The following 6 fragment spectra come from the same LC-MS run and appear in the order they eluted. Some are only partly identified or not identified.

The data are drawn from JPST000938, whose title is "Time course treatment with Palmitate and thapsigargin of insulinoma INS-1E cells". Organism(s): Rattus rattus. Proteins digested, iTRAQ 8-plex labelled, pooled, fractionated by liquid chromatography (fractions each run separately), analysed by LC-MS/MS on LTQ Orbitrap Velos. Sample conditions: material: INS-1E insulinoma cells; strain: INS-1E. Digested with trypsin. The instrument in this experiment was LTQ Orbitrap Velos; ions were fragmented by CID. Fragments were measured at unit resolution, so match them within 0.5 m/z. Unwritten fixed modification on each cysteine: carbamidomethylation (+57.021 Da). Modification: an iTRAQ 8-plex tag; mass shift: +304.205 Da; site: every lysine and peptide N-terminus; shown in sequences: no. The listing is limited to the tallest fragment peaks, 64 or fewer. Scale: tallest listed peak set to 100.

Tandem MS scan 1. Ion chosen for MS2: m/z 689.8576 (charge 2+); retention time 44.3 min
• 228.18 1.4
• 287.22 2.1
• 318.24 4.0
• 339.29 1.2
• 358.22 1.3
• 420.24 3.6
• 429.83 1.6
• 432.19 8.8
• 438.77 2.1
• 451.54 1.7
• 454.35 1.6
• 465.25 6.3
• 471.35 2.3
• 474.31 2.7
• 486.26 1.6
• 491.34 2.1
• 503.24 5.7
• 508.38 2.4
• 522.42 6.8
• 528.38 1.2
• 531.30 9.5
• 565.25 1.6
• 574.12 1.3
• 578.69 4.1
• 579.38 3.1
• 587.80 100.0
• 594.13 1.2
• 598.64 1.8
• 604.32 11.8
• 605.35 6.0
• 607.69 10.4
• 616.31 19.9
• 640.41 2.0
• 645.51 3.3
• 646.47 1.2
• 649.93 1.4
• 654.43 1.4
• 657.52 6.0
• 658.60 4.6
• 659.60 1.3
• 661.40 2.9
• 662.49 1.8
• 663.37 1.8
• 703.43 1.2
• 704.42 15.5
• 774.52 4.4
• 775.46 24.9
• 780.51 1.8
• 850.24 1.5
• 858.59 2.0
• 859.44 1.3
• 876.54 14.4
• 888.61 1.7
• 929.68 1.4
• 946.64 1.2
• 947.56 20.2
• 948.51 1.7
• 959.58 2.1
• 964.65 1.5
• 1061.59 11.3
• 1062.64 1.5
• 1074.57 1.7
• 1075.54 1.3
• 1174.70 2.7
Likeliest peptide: DANVATANLGE (confidence 0.99)
Ions assigned:
  318.24 y3
  420.24 b1
  432.19 y4
  491.34 b2
  503.24 y5
  604.32 y6
  605.35 b3
  704.42 b4
  774.52 y8
  775.46 b5
  876.54 b6
  947.56 b7
  948.51 b7 iso1
  959.58 y10
  1061.59 b8
  1062.64 b8 iso1
  1174.70 b9

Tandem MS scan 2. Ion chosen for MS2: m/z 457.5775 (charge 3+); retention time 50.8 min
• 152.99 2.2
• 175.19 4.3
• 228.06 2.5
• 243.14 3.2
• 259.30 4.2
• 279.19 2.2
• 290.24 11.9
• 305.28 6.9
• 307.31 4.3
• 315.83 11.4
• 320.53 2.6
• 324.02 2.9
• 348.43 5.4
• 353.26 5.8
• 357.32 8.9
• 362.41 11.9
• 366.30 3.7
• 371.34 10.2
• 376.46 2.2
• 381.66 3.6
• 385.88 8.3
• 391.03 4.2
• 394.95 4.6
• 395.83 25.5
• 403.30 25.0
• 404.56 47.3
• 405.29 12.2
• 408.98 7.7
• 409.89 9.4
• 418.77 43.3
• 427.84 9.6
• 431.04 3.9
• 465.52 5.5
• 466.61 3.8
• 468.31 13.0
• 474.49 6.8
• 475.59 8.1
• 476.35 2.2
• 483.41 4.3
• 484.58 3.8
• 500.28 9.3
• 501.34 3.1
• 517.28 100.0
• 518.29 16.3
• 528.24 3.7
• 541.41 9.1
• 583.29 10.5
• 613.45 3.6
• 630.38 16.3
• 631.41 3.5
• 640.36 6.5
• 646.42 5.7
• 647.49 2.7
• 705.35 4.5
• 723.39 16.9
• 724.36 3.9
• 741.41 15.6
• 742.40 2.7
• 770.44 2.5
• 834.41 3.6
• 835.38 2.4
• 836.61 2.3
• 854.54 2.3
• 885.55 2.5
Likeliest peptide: YN[Deamidated]GTLNLDR (confidence 0.99)
Ions assigned:
  175.19 y1
  259.30 y4++
  290.24 y2
  315.83 y5++
  357.32 y6-H2O++
  362.41 b4-H2O++
  366.30 y6++
  371.34 b4++
  385.88 y7-H2O++
  394.95 y7++
  403.30 y3
  418.77 b5-H2O++
  427.84 b5++
  468.31 b1
  500.28 y4-NH3
  501.34 y4-NH3 iso1
  517.28 y4
  518.29 y4 iso1
  541.41 b7++
  583.29 b2
  630.38 y5
  631.41 y5 iso1
  640.36 b3
  723.39 b4-H2O
  741.41 b4
  742.40 b4 iso1
  770.44 y7-H2O
  854.54 b5

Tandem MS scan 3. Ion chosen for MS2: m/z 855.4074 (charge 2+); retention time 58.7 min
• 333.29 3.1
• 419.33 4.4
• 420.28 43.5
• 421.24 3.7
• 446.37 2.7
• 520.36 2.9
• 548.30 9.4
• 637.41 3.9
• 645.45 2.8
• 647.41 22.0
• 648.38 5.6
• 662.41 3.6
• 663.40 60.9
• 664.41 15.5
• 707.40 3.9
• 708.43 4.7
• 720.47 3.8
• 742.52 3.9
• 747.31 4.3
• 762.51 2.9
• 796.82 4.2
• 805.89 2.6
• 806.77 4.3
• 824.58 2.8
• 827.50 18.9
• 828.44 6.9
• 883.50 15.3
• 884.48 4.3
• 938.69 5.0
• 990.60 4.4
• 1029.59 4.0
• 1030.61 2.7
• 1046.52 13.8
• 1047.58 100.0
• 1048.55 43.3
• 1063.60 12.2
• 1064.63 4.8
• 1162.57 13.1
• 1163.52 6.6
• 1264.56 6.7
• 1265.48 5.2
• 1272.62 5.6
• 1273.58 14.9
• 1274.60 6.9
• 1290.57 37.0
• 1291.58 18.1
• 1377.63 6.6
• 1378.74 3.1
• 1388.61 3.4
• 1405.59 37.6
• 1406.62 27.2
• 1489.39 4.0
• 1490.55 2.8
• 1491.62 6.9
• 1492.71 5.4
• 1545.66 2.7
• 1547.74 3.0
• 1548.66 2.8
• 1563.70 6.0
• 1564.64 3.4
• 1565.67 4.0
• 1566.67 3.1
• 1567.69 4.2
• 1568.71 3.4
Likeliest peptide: DQDGYYW[Dioxidation]ITGR (confidence 0.90)
Ions assigned:
  333.29 y3
  420.28 b1
  421.24 b1 iso1
  446.37 y4
  520.36 a2
  548.30 b2
  645.45 b3-H2O
  647.41 y5-NH3
  648.38 y5-NH3 iso1
  663.40 b3
  664.41 y5
  720.47 b4
  827.50 y6
  828.44 y6 iso1
  883.50 b5
  884.48 b5 iso1
  990.60 y7
  1046.52 b6
  1047.58 y8
  1048.55 y8 iso1
  1162.57 y9
  1163.52 y9 iso1
  1264.56 b7
  1265.48 b7 iso1
  1272.62 y10-H2O
  1273.58 y10-NH3
  1274.60 y10-NH3 iso1
  1290.57 y10
  1291.58 y10 iso1
  1377.63 b8
  1378.74 b8 iso1

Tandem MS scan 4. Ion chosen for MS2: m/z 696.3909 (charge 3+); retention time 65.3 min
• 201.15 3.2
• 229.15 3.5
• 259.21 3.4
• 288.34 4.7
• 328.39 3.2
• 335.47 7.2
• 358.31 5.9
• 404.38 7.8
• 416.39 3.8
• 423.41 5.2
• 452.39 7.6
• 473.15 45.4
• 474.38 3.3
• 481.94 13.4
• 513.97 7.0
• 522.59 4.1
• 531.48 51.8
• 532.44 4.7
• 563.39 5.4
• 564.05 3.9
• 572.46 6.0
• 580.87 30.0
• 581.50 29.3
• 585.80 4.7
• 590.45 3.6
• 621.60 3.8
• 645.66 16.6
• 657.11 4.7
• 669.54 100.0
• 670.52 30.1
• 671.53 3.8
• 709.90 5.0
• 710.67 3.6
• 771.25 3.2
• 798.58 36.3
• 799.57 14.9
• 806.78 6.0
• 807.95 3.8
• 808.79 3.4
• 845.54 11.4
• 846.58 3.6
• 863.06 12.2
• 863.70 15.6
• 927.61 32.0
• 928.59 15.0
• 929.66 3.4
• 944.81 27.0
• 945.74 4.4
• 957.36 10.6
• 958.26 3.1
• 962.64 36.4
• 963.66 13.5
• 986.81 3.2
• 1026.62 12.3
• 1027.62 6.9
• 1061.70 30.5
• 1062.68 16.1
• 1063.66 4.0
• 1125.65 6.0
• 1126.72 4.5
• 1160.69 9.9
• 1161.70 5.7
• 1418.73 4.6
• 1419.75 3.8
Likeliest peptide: VSVN[Deamidated]GTVVVEEPVGQLR (confidence 0.95)
Ions assigned:
  288.34 y2
  335.47 y6++
  404.38 b1
  416.39 y3
  481.94 b7++
  513.97 y9++
  522.59 b8-H2O++
  531.48 b8++
  563.39 y10++
  580.87 b9++
  590.45 b3
  645.66 b10++
  669.54 y6
  670.52 y6 iso1
  709.90 b11++
  798.58 y7
  799.57 y7 iso1
  845.54 b6-H2O
  863.70 b6
  927.61 y8
  928.59 y8 iso1
  957.36 b16++
  962.64 b7
  963.66 b7 iso1
  1026.62 y9
  1027.62 y9 iso1
  1061.70 b8
  1062.68 b8 iso1
  1125.65 y10
  1126.72 y10 iso1
  1160.69 b9
  1161.70 b9 iso1
  1418.73 b11
  1419.75 b11 iso1

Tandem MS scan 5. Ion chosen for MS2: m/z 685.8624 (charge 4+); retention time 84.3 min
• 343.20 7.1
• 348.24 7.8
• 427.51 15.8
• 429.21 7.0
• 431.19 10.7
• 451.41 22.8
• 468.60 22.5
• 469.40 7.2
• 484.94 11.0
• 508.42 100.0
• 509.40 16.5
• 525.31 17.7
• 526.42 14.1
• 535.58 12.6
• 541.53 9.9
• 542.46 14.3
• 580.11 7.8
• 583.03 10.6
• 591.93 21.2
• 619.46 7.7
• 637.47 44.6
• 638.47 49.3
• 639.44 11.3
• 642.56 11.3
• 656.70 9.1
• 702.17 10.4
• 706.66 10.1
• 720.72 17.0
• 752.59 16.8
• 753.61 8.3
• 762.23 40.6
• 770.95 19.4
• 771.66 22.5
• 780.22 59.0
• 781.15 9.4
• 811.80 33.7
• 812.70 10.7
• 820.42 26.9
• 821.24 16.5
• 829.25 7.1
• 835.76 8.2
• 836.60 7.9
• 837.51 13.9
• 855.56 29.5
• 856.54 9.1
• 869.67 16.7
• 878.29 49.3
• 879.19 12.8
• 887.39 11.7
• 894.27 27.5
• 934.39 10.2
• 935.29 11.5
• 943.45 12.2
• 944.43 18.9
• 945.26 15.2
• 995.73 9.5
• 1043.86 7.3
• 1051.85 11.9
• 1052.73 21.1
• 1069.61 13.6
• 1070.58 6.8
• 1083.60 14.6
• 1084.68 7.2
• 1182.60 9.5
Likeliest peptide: YGINTTDIFQTVDLW[Dioxidation]EGK (confidence 0.90)
Ions assigned:
  451.41 y1
  484.94 y5++
  508.42 y2
  509.40 y2 iso1
  525.31 b2
  542.46 y6++
  591.93 y7++ or b8++
  619.46 y3-H2O
  637.47 y3
  638.47 b3
  639.44 b3 iso1
  642.56 y8++
  706.66 y9++
  752.59 b4
  753.61 b4 iso1
  770.95 b11-H2O++ or y10-H2O++
  780.22 y10++ or b11++
  837.51 y4-H2O
  855.56 y4
  856.54 y4 iso1
  878.29 b13-H2O++
  894.27 y12++
  1069.61 b7
  1070.58 b7 iso1
  1083.60 y6
  1084.68 y6 iso1
  1182.60 y7 or b8

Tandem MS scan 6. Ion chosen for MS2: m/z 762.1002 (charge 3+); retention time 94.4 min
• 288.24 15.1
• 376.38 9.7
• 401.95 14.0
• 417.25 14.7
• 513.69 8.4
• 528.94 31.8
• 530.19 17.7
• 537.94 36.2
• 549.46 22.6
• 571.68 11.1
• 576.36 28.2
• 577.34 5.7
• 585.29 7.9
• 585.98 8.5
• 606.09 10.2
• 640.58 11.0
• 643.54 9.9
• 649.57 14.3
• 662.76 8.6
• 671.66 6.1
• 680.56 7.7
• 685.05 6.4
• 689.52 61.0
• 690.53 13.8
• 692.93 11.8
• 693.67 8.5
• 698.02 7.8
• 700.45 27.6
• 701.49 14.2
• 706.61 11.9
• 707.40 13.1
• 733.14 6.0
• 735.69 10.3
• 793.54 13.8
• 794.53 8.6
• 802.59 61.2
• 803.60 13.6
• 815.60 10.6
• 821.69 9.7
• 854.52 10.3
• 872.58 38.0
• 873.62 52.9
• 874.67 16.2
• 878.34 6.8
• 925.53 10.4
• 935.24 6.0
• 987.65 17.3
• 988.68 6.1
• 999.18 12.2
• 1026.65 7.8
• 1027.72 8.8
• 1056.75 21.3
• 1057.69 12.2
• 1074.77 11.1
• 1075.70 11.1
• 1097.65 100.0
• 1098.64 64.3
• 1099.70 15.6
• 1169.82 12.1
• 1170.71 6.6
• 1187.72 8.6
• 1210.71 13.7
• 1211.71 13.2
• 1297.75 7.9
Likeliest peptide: AAELIANSLAT[Dehydrated]AGDGLIELR (confidence 0.75); or AAELIANSLATAGD[Dehydrated]GLIELR (confidence 0.05)
Ions assigned under the best match:
  288.24 y2
  376.38 b1
  401.95 b5++
  417.25 y3
  513.69 y10++
  537.94 b8++
  549.46 y11++
  576.36 b3
  577.34 b3 iso1
  606.09 y12++
  640.58 y13-H2O++
  643.54 y5
  649.57 y13++
  671.66 b11++
  689.52 b4
  690.53 b4 iso1
  700.45 y6
  701.49 y6 iso1
  706.61 y14++
  707.40 b12++
  733.14 y15-H2O++
  735.69 b13++
  802.59 b5
  803.60 b5 iso1
  815.60 y7
  821.69 b15++
  854.52 y8-H2O
  872.58 y8
  873.62 b6
  874.67 b6 iso1
  878.34 b16++
  925.53 y9-H2O or b17-H2O++
  987.65 b7
  988.68 b7 iso1
  999.18 b18++
  1026.65 y10
  1074.77 b8
  1097.65 y11
  1098.64 y11 iso1
  1169.82 b9-H2O
  1187.72 b9
  1210.71 y12
  1211.71 y12 iso1
  1297.75 y13